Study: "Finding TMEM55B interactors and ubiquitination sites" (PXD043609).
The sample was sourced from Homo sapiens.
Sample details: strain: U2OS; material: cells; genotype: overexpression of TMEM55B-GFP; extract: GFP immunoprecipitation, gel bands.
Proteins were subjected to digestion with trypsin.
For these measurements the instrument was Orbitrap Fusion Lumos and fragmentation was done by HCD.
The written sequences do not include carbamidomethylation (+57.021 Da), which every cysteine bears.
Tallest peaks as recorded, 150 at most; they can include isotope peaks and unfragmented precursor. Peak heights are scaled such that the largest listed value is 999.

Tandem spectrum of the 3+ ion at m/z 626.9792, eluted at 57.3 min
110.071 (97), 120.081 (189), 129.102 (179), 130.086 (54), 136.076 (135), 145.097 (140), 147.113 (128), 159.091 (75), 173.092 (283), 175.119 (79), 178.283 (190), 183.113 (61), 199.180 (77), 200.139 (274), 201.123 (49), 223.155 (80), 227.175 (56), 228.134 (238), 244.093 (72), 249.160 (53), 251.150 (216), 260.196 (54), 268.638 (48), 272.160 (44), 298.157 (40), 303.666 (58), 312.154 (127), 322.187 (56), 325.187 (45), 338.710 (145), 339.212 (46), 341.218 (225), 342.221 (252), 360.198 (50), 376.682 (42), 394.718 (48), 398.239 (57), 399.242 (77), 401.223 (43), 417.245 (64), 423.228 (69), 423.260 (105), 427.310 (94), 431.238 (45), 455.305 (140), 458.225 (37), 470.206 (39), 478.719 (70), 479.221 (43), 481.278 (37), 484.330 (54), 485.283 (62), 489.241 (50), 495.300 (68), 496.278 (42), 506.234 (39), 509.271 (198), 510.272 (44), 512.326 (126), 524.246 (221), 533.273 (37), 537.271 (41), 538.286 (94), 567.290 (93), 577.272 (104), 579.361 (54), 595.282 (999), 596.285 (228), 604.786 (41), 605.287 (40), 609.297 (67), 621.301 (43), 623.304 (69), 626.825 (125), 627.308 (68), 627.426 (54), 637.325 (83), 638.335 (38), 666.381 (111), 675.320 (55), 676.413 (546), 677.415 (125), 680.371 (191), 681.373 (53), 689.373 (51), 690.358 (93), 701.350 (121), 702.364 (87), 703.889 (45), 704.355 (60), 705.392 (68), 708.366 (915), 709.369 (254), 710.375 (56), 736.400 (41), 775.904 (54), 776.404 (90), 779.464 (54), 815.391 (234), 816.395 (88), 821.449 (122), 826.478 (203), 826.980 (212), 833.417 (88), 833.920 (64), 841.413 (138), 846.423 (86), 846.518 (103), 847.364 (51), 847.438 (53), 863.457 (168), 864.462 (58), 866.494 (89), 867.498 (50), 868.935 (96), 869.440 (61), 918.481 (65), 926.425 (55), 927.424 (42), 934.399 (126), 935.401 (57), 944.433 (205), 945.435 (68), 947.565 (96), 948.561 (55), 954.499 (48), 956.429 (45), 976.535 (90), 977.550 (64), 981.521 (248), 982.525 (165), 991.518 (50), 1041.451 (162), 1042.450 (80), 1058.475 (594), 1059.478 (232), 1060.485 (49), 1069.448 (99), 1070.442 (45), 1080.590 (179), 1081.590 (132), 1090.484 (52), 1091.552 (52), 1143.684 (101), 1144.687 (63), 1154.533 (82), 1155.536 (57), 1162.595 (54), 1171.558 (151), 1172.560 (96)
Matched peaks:
147.113,y1
260.196,y2
423.260,y3
538.286,y4
701.350,y5
815.391,y6
944.433,y7
1058.475,y8
1171.558,y9
251.150,b2
322.187,b3
524.246,b5
595.282,b6
708.366,b7
821.449,b8
129.102,y1-H2O
130.086,y1-NH3
926.425,y7-H2O
1041.451,y8-NH3
1154.533,y9-NH3
506.234,b5-H2O
577.272,b6-H2O
690.358,b7-H2O
223.155,a2
567.290,a6
680.371,a7
621.301,p-NH3+++
272.160,internal-LAS
341.218,internal-IIN
110.071,immonium H
136.076,immonium Y
596.285,b6 isotope
681.373,a7 isotope
709.369,b7 isotope
710.375,b7 2nd isotope
816.395,y6 isotope
927.424,y7-H2O isotope
945.435,y7 isotope
1042.450,y8-NH3 isotope
1059.478,y8 isotope
1060.485,y8 2nd isotope
1155.536,y9-NH3 isotope
1172.560,y9 isotope
ID: HLASDAIINENYDYLK, probability 0.99
Modifications: none
Formula: C84H127N21O28
Matched intensity: 43%
Bonds covered: 13 of 15
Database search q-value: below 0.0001
Observed mass: 1877.916 Da
Residues the ladder does not order: H1-L2, S4-D5